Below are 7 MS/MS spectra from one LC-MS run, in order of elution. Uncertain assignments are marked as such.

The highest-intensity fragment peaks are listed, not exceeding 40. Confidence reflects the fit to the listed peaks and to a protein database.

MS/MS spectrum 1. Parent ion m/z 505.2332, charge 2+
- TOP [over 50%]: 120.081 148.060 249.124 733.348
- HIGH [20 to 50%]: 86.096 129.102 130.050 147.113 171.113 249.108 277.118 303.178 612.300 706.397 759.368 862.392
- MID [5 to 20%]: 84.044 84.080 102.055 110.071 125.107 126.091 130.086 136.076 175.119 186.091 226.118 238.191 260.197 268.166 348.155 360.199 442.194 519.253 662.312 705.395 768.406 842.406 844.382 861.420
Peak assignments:
y1 +R	175.119
y2 +Q	303.178
y4 +TD	519.253
y5 +E(me)	662.312
y6 +A	733.348
y7 +E	862.392
b2 +FE	277.118
b3 +A	348.155
y7-18	844.382
a2	249.124
Imm-E-18	84.044
Imm-E	102.055
Imm-F	120.081
Sequences that fit:
1) FEAE(me)TDQR (prob. 0.90)
Share of listed intensity explained: 49%; Stretches of unproven order: T5-D6

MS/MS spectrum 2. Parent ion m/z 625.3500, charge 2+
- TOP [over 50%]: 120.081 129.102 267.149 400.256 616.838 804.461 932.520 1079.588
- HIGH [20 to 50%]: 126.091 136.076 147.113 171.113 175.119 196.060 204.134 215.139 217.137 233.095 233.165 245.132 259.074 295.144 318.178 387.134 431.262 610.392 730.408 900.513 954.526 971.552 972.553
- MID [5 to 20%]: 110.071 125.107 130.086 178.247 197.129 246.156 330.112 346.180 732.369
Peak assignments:
y1 +K	147.113
y2 +G	204.134
y5 +LGG	431.262
y8 +PYL	804.461
y11 +FGA	1079.588
b1 +(ac)-K	171.113
b2 +F	318.178
b8	932.520
y1-18	129.102
y1-17	130.086
p-17^2	616.838
Imm-F	120.081
Imm-Y	136.076
Sequences that fit:
1) (ac)-KFGAPYLLGGGK (prob. 0.90)
Share of listed intensity explained: 48%; Stretches of unproven order: G3-A4, P5-L7

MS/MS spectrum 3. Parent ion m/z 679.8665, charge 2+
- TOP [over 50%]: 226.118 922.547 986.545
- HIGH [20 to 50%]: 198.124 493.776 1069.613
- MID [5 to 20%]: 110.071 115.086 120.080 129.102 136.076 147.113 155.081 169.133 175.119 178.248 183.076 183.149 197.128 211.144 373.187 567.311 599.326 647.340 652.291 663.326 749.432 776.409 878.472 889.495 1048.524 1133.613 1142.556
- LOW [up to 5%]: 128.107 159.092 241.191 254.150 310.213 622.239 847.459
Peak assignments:
y1 +R	175.119
y5	663.326
y6 +I	776.409
y7 +L	889.495
y8 +P	986.545
y8^2	493.776
y9 +F	1133.613
y9^2	567.311
b2 +(+26)-AQ	226.118
b3 +F	373.187
y5-64	599.326
y8-64	922.547
y9-64	1069.613
a2	198.124
internal PL-28	183.149
internal PL	211.144
Imm-F	120.080
Sequences that fit:
1) (+26)-AQFPLIM(ox)NNLR (prob. 0.80)
2) something unlisted (prob. 0.20)

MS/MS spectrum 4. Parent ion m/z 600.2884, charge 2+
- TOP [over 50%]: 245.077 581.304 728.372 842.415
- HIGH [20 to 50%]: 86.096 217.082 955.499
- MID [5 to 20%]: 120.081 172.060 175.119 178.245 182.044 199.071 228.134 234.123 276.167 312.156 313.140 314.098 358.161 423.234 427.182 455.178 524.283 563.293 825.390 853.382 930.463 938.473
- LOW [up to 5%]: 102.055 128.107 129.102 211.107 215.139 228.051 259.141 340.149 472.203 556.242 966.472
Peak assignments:
y1 +R	175.119
y2 +T	276.167
y3 +F	423.234
y4 +T	524.283
y5 +G	581.304
y6 +F	728.372
y7 +N	842.415
y8 +L	955.499
b2 +N(deam)E	245.077
b3 +L	358.161
b4 +N	472.203
y2-17	259.141
y5-18	563.293
y7-17	825.390
y8-17	938.473
b2-17	228.051
b3-18	340.149
b4-17	455.178
a2	217.082
internal LN	228.134
Imm-L/I	86.096
Imm-E	102.055
Imm-F	120.081
Sequences that fit:
1) N(deam)ELNFGTFTR (prob. 0.90)
Share of listed intensity explained: 85%; Stretches of unproven order: N1-E2

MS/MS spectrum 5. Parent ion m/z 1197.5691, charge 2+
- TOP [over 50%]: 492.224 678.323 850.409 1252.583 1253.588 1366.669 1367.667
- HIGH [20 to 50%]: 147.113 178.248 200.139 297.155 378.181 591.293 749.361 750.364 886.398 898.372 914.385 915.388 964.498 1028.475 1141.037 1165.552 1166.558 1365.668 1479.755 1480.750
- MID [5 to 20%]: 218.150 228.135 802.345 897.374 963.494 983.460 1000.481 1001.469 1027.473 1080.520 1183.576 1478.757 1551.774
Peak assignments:
y1 +K	147.113
y2 +A	218.150
y3 +C(cam)	378.181
y4 +N	492.224
y5 +V	591.293
y6 +S	678.323
y7 +A	749.361
y8 +T	850.409
y9 +I	963.494
y11 +SD	1165.552
y12 +S	1252.583
y13 +L	1365.668
y14 +L	1478.757
y21^2	1141.037
y2-18	200.139
y12+i	1253.588
y14+i	1479.755
y14+2i	1480.750
Sequences that fit:
1) LC(cam)NIPC(cam)SALLSSDITASVNC(cam)AK (prob. 0.90)
Share of listed intensity explained: 56%; Peptide ends: one end was not made by the enzyme; Stretches of unproven order: C2-A8, S12-D13

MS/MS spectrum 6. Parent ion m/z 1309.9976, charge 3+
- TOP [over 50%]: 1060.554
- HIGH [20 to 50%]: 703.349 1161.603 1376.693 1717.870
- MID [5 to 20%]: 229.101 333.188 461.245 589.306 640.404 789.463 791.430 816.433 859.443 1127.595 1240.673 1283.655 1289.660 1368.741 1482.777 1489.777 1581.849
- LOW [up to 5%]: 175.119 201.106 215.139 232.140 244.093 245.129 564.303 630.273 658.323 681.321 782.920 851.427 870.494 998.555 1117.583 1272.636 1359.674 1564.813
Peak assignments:
y1 +R	175.119
y2 +G	232.140
y3 +T	333.188
y4 +Q	461.245
y5 +Q	589.306
y6 +N	703.349
y7 +I	816.433
y9 +PF	1060.554
y10 +T	1161.603
y11 +Q	1289.660
y12 +S	1376.693
y13 +L	1489.777
y15 +PM	1717.870
y15^2	859.443
b6	640.404
b8 +TE	870.494
b9 +Q	998.555
b10 +E	1127.595
b10^2	564.303
b11 +L	1240.673
b12 +Q	1368.741
b13 +N	1482.777
b14 +V	1581.849
b14^2	791.430
y11-17	1272.636
y12-17	1359.674
b14-17	1564.813
b14-17^2	782.920
internal PM-28	201.106
internal LT	215.139
internal PM	229.101
internal NE	244.093
internal PF	245.129
internal PMLSQT	658.323
Sequences that fit:
1) (ac)-KVGLTVTEQELQNVLNEGTDPMLSQTPFINQQTGR (prob. 0.65)
2) something unlisted (prob. 0.35)

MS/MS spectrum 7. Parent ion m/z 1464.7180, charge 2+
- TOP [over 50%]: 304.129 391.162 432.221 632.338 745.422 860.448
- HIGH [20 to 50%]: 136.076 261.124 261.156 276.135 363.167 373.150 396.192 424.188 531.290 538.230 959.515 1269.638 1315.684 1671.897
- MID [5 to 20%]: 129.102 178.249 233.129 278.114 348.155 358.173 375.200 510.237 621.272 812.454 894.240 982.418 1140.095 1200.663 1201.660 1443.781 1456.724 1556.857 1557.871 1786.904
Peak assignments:
y2 +NK	261.156
y3 +N	375.200
y4 +G	432.221
y5 +V	531.290
y6 +T	632.338
y7 +L	745.422
y8 +D	860.448
y9 +V	959.515
y11 +QI	1200.663
y12 +D	1315.684
y13 +K	1443.781
y14 +L	1556.857
y15 +D	1671.897
y16 +D	1786.904
y22^2	1269.638
b2 +(+26)-NY	304.129
b3 +S	391.162
y1-18	129.102
y3-17	358.173
b3-18	373.150
a2	276.135
a3	363.167
internal PY-28	233.129
internal PY	261.124
internal YN	278.114
internal YSP	348.155
internal PYY	424.188
internal PYYN	538.230
Imm-Y	136.076
y11+i	1201.660
y14+i	1557.871
Sequences that fit:
1) (+26)-NYSPYYNTIDDLKDQIVDLTVGNNK (prob. 0.75)
2) something unlisted (prob. 0.25)

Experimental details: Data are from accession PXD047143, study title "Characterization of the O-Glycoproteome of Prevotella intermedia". Species of origin: Prevotella intermedia ATCC 25611 = DSM 20706. The peptides result from digestion with trypsin. Acquisition instrument: Orbitrap Fusion Lumos.